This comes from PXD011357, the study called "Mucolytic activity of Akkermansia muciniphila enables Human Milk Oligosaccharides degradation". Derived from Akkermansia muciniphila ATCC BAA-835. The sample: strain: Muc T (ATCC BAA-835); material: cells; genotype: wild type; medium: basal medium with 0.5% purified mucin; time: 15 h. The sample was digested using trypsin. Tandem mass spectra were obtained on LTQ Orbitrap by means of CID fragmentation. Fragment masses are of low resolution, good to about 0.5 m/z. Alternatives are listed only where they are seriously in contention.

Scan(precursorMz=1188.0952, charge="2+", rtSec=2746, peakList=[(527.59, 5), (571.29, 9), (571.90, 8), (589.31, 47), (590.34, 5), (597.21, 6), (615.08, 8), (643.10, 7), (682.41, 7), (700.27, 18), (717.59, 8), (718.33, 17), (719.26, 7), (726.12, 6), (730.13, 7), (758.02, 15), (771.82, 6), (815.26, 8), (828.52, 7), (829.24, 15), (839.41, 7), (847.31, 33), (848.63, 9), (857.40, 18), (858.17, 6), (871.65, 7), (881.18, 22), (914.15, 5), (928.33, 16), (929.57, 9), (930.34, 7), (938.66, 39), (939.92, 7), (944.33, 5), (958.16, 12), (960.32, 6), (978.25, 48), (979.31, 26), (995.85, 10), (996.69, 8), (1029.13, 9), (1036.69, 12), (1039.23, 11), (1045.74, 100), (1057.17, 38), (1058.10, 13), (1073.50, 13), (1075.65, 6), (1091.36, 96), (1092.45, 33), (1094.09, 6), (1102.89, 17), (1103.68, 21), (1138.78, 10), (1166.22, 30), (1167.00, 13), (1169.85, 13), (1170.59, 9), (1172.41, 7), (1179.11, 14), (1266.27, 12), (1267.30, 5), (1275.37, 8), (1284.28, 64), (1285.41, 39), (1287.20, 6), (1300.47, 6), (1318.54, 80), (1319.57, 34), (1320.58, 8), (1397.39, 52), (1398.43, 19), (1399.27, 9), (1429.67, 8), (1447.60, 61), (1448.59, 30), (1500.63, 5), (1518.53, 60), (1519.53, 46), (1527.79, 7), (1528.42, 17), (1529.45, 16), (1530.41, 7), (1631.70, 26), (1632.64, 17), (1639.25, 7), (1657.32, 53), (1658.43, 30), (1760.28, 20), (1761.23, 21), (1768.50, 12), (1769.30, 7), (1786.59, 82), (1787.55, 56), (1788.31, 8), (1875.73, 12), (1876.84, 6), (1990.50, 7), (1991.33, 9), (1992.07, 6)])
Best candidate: VADVDDELAEKVLMEEPFTPK (99%)
PTMs: none; Elemental formula: C105H167N23O37S; Calculated monoisotopic mass: 2374.1614 Da; Error: +6.1 ppm; Bond coverage: 14 of 20; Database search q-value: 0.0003; From protein: Elongation factor G (fusA, B2UMU2); Protein positions: 241-261; Species: Akkermansia muciniphila; Observed mass: 2374.176 Da
Interpreted peaks: 589.31 is y5; 718.33 is y6; 847.31 is y7; 978.25 is y8; 1091.36 is y9; 1318.54 is y11; 1447.60 is y12; 1518.53 is y13; 1631.70 is y14; 1875.73 is y16; 938.66 is y16++; 995.85 is y17++; 1045.74 is y18++; 1102.89 is y19++; 615.08 is b6; 857.40 is b8; 928.33 is b9; 1057.17 is b10; 1284.28 is b12; 1397.39 is b13; 1528.42 is b14; 1786.59 is b16; 700.27 is y6-H2O; 960.32 is y8-H2O; 1172.41 is y10-H2O; 1300.47 is y11-H2O; 1429.67 is y12-H2O; 597.21 is b6-H2O; 726.12 is b7-H2O; 1039.23 is b10-H2O; 1768.50 is b16-H2O; 1179.11 is p-H2O++; 590.34 is y5 isotope; 719.26 is y6 isotope; 979.31 is y8 isotope; 1058.10 is b10 isotope; 1092.45 is y9 isotope; 1285.41 is b12 isotope; 1319.57 is y11 isotope; 1398.43 is b13 isotope; 1448.59 is y12 isotope; 1519.53 is y13 isotope; 1529.45 is b14 isotope; 1632.64 is y14 isotope; 1769.30 is b16-H2O isotope; 1787.55 is b16 isotope; 1876.84 is y16 isotope